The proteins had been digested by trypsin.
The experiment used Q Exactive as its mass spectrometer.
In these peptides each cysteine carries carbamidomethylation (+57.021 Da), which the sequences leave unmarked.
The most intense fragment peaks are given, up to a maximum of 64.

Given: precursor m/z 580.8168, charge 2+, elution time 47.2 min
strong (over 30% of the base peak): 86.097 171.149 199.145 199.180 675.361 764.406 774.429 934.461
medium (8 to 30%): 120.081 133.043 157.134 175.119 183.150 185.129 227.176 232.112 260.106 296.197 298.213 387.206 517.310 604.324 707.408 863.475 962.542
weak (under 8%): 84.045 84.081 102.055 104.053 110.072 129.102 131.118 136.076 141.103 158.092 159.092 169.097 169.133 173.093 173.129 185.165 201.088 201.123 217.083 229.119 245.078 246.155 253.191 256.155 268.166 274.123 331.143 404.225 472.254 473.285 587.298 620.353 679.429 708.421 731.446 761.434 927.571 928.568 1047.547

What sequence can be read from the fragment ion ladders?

A neutral mass of 1159.619 Da follows from the precursor at m/z 580.8168 with charge 2+.

Here is the y series, read from the C-terminus and starting from water plus a proton (19.018):
y1 175.119: +156.101 = R
y2 246.155: +71.036 = A
y4 473.285: +227.130 = a mass that would fit A + R, or L/I + N, or Q + V
y5 604.324: +131.039 = M
y6 675.361: +71.037 = A
y7 774.429: +99.068 = V
y8 934.461: +160.032 = C(+57.02)
y9 1047.547: +113.086 = L/I
MH+ exceeds the last y ion by 113.08, corresponding to L/I

b fragments, read from the N-terminus, starting with one proton (1.007):
b2 227.176: +226.169 = perhaps L/I + L/I
b3 387.206: +160.030 = C(+57.02)

The steps fix LLCVAM<gap 227.130>AR, where a mass stands for residues that they leave open. I and L are not distinguished.

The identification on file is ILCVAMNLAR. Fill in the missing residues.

Gap 227.130 -> NL (227.127)
Its calculated mass is 1159.621 Da, and the precursor gives 1159.619.

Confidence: firm
Annotation: {"immonium L/I": 86.097, "immonium M": 104.053, "immonium C(cam)": 133.043, "internal LA-CO": 157.134, "y1-NH3": 158.092, "y1": 175.119, "internal LA": 185.129, "a2": 199.180, "b2": 227.176, "internal CV-CO": 232.112, "y2": 246.155, "internal CV": 260.106, "internal LC": 274.123, "internal CVA": 331.143, "b3": 387.206, "y4": 473.285, "y5-NH3": 587.298, "y5": 604.324, "y6": 675.361, "y7": 774.429, "y8": 934.461, "y9": 1047.547}